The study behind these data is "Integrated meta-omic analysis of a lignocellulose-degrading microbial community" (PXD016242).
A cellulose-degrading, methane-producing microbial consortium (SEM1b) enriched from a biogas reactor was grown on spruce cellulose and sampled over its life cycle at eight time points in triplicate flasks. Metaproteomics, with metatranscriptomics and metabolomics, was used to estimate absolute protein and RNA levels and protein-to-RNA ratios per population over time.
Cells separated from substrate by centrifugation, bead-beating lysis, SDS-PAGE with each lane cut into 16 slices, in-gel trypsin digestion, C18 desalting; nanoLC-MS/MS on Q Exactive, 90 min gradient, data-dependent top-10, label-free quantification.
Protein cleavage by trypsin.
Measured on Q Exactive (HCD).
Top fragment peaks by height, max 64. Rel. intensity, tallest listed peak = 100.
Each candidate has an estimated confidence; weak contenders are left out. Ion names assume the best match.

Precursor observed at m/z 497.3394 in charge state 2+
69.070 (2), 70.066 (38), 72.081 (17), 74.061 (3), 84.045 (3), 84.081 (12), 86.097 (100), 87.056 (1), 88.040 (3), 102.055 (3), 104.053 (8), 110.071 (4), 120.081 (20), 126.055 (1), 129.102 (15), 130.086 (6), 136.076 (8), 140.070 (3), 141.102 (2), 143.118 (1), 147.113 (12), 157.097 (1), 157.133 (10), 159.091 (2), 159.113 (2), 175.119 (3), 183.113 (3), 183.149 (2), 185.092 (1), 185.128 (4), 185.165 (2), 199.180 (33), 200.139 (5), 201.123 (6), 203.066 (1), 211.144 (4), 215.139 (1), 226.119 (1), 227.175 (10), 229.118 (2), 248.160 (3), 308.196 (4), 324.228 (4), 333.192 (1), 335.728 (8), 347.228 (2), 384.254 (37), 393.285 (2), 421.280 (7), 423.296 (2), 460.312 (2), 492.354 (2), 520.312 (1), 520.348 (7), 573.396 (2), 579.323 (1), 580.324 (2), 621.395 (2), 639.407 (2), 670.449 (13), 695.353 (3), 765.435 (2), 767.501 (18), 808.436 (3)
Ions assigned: 147.113 y1 +K; 248.160 y2 +T; 347.228 y3 +V; 460.312 y4 +I; 573.396 y5 +L; 670.449 y6 +P; 335.728 y6^2+; 767.501 y7 +P; 384.254 y7^2+; 227.175 b2 +IL; 324.228 b3 +P; 421.280 b4 +P; 129.102 y1-H2O; 130.086 y1-NH3; 199.180 a2; 393.285 a4; 183.113 VT-H2O internal; 183.149 LP-CO internal; 201.123 VT internal; 211.144 LP internal; 308.196 LPP internal; 423.296 PLIV internal; 520.348 PPLIV internal; 621.395 PPLIVT internal; 70.066 immonium P; 72.081 immonium V; 74.061 immonium T; 84.081 immonium K-NH3; 86.097 immonium L/I
Top candidate: ILPPLIVTK - 99%
Calculated monoisotopic mass: 992.6634 Da
Share of listed intensity explained: 77%
Bond coverage: 7 of 8